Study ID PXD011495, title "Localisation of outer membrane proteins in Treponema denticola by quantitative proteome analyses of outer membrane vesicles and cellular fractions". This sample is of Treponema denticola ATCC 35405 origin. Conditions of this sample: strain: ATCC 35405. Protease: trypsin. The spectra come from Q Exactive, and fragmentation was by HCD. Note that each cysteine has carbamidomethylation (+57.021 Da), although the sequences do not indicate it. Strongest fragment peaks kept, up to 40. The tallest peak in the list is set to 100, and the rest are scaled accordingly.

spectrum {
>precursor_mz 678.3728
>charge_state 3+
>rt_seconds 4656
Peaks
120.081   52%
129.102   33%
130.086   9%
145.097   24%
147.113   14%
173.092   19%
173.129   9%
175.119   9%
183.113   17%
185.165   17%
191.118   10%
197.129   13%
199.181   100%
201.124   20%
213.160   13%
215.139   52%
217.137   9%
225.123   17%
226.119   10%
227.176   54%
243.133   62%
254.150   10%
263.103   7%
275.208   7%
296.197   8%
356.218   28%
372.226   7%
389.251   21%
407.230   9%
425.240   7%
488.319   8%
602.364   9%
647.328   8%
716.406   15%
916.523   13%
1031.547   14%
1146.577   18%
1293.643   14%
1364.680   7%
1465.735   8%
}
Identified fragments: imm. F = 120.08; y1-H2O+ = 129.10; y1-NH3+ = 130.09; internal TA-CO = 145.10; y1+ = 147.11; internal TA = 173.09; internal VT-CO = 173.13; internal VT-H2O = 183.11; internal LV-CO = 185.17; a2+ = 199.18; internal VT = 201.12; internal LV = 213.16; internal LE-CO = 215.14; internal LE-H2O = 225.12; b2+ = 227.18; internal LE = 243.13; internal FD = 263.10; y2+ = 275.21; b3+ = 356.22; y3-NH3+ = 372.23; y3+ = 389.25; y4+ = 488.32; y5+ = 602.36; y11++ = 647.33; y6+ = 716.41; y8+ = 916.52; y9+ = 1031.55; y10+ = 1146.58; y11+ = 1293.64; y12+ = 1364.68; y13+ = 1465.74
Likeliest peptide: LLELVTAFDDSLNNVNKK (confident)
PTMs: none | Elemental formula: C90H149N23O30 | Mass error: +6.1 ppm | Matched intensity: 89% | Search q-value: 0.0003 | Species: Treponema denticola | Observed mass: 2032.097 Da